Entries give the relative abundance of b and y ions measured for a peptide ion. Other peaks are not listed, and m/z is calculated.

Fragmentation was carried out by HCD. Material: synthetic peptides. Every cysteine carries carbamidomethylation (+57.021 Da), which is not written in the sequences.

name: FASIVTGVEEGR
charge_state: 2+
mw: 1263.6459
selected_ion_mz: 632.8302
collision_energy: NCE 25
Mz: [175.119, 219.113, 232.140, 306.145, 361.183, 374.185, 419.229, 423.719, 480.261, 490.226, 518.297, 523.777, 559.296, 589.294, 619.345, 646.315, 676.366, 747.363, 775.435, 846.432, 904.477, 959.516, 1046.548, 1117.585]
relInt: [11, 240, 40, 242, 44, 4, 129, 45, 11, 124, 77, 26, 10, 81, 37, 517, 12, 1000, 11, 803, 2, 128, 321, 39]
ion: ["y1", "b2", "y2", "b3", "y3", "y7^2", "b4", "y8^2", "y9^2", "y4", "b5", "y10^2", "y11^2", "y5", "b6", "y6", "b7", "y7", "b8", "y8", "b9", "y9", "y10", "y11"]

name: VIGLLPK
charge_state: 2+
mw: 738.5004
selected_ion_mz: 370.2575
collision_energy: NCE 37
Mz: [147.113, 213.160, 244.166, 270.181, 357.250, 383.265, 470.334, 527.355, 640.439]
relInt: [218, 38, 1000, 80, 82, 14, 6, 87, 14]
ion: ["y1", "b2", "y2", "b3", "y3", "b4", "y4", "y5", "y6"]

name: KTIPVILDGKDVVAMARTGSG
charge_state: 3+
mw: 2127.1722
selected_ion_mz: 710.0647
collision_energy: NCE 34
Mz: [163.071, 220.093, 230.150, 270.181, 321.140, 343.234, 477.242, 539.355, 548.279, 590.850, 596.311, 624.822, 640.385, 652.439, 679.319, 682.335, 725.437, 738.877, 750.356, 765.523, 795.419, 844.954, 849.425, 880.550, 893.480, 948.493, 950.022, 1000.546, 1063.520, 1180.694, 1191.615, 1248.636, 1363.663, 1476.748]
relInt: [37, 9, 193, 37, 19, 381, 101, 87, 260, 144, 38, 61, 61, 73, 445, 50, 17, 93, 1000, 37, 162, 66, 682, 49, 548, 251, 49, 36, 333, 13, 32, 135, 84, 15]
ion: ["y2", "y3", "b2", "b5^2", "y4", "b3", "y5", "b5", "y6", "b11^2", "y12^2", "y13^2", "b12^2", "b6", "y7", "y14^2", "b14^2", "y15^2", "y8", "b7", "y16^2", "y17^2", "y9", "b8", "y18^2", "y10", "y19^2", "y20^2", "y11", "b11", "y12", "y13", "y14", "y15"]